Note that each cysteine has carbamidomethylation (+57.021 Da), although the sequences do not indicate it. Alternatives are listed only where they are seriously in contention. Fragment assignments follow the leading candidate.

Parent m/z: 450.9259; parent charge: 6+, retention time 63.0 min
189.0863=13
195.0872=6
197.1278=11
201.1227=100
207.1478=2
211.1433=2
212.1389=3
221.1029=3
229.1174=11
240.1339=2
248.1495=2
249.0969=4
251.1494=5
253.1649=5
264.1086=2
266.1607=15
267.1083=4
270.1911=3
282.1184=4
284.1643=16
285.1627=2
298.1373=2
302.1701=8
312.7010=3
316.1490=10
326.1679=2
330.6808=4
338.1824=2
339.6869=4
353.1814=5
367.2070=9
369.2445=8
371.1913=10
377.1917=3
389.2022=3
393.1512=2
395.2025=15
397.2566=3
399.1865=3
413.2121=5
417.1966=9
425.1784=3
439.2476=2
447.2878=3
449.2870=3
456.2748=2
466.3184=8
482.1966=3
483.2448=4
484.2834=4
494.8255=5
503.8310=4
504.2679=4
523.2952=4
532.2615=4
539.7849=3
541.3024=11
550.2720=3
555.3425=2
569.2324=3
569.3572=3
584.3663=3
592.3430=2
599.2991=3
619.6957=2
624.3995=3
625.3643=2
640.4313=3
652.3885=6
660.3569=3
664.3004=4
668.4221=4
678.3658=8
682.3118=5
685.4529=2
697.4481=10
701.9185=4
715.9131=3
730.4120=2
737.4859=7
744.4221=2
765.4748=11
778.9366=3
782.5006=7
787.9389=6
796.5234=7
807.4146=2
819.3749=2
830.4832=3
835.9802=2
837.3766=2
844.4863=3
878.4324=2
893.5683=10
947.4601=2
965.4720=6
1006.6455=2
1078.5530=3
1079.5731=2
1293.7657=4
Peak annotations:
ion	m/z
y3 +LHK	397.26
y4 +S	484.28
y5 +G	541.30
y6 +H	678.37
y6^2+	339.69
y7 +E	807.41
y8 +A	878.43
y9 +S	965.47
y9^2+	483.24
y10 +L	1078.55
y10^2+	539.78
y15^3+	592.34
y16^3+ +V	625.36
b2 +TV	201.12
b3 +T	302.17
b4 +S	389.20
b7 +LDL	730.41
y2-H2O	266.16
y5-H2O	523.30
y6-H2O	660.36
y6-H2O^2+	330.68
y7-H2O^2+	395.20
y9-H2O	947.46
y13-H2O^2+	744.42
b3-H2O	284.16
b4-H2O	371.19
b6-H2O	599.30
TS internal	189.09
HG internal	195.09
PV internal	197.13
LP internal	211.14
LD internal	229.12
EH-H2O internal	249.10
LH internal	251.15
HGS-H2O internal	264.11
EH internal	267.11
LR internal	270.19
HGS internal	282.12
SLD-H2O internal	298.14
SLD internal	316.15
DLP internal	326.17
SLH internal	338.18
TSLD internal	417.20
SAEH internal	425.18
VLRW internal	555.34
LRWL internal	569.36
RWLK internal	584.37
PVLRW internal	652.39
PVLRWL internal	765.47
Proposed peptide: TVTSLDLPVLRWLKLSAEHGSLHK
ID confidence: high
Elemental formula: C123H202N34O34
Bonds covered: 14 of 23
Observed mass: 2699.512 Da

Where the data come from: Enzyme: trypsin. Fragment ions were generated by HCD.